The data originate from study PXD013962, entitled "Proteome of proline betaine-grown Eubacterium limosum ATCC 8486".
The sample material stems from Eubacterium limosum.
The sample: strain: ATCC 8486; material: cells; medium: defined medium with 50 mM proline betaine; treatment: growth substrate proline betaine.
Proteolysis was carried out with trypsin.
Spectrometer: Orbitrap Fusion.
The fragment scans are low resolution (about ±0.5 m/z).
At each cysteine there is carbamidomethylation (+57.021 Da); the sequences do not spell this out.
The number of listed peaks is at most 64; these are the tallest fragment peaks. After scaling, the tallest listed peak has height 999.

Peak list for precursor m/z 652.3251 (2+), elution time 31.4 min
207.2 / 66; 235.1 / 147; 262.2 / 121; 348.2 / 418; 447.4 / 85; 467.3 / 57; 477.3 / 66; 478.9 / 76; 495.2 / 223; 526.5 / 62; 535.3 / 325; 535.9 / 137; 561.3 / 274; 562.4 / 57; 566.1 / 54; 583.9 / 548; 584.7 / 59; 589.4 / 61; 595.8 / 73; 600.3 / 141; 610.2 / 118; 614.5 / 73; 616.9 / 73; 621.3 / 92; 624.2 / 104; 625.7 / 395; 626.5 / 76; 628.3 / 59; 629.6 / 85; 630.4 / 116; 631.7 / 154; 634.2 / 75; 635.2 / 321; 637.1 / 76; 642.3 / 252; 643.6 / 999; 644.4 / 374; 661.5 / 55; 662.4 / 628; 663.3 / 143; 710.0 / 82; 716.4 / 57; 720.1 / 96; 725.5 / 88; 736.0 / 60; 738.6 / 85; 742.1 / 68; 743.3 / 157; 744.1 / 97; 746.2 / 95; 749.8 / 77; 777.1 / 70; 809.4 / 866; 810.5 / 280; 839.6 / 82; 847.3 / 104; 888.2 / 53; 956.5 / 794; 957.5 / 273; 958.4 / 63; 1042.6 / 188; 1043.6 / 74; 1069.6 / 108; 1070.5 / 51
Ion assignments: {"262.2": "y2", "447.4": "y4", "561.3": "y5", "662.4": "y6", "809.4": "y7", "956.5": "y8", "478.9": "y8(2+)", "1069.6": "y9", "535.3": "y9(2+)", "235.1": "b2", "348.2": "b3", "495.2": "b4", "642.3": "b5", "743.3": "b6", "1042.6": "b9", "477.3": "b4-H2O", "207.2": "a2", "467.3": "a4", "643.6": "precursor-H2O(2+)", "562.4": "y5 13C", "663.3": "y6 13C", "810.5": "y7 13C", "957.5": "y8 13C", "1043.6": "b9 13C", "1070.5": "y9 13C"}
Candidate peptides:
- SFIFFTNNASR	very strong
Modifications: none | Molecular formula: C60H86N16O17 | Error: -0.0 ppm | Matched intensity: 60% | Bonds covered: 7 of 10 | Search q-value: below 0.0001 | Neutral mass: 1302.636 Da